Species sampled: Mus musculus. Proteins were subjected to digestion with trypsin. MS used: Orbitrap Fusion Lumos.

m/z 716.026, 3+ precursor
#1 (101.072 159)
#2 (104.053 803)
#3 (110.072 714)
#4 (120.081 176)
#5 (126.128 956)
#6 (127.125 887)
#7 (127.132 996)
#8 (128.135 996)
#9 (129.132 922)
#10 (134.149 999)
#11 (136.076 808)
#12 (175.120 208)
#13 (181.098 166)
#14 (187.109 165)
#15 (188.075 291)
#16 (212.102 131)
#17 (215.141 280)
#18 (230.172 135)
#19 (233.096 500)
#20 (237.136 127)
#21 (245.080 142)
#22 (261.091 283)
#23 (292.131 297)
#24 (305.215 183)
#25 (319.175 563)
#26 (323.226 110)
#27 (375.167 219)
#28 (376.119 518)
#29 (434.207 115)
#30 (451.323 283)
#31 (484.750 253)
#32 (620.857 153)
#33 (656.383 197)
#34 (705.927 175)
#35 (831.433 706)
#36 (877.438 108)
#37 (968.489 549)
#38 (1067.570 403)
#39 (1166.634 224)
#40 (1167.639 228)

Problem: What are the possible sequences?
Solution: {"MEDVYQTLVVHGQVLDSGR": "confident"}

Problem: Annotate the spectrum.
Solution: 136.076 immonium Y; 104.053 immonium M; 110.072 immonium H; 831.433 y8; 319.175 y3; 968.489 y9; 376.119 b3; 233.096 a2; 1067.570 y10; 292.131 int. YQ; 261.091 b2; 215.141 int. TL; 484.750 y9^2; 1167.639 y11 iso1; 1166.634 y11; 175.120 y1; 101.072 immonium Q; 245.080 int. ED; 237.136 int. VH; 434.207 y4

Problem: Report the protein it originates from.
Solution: Breast cancer anti-estrogen resistance protein 1 (Bcar1, Q61140), residues 552 to 570.

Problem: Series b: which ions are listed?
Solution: b2 and b3.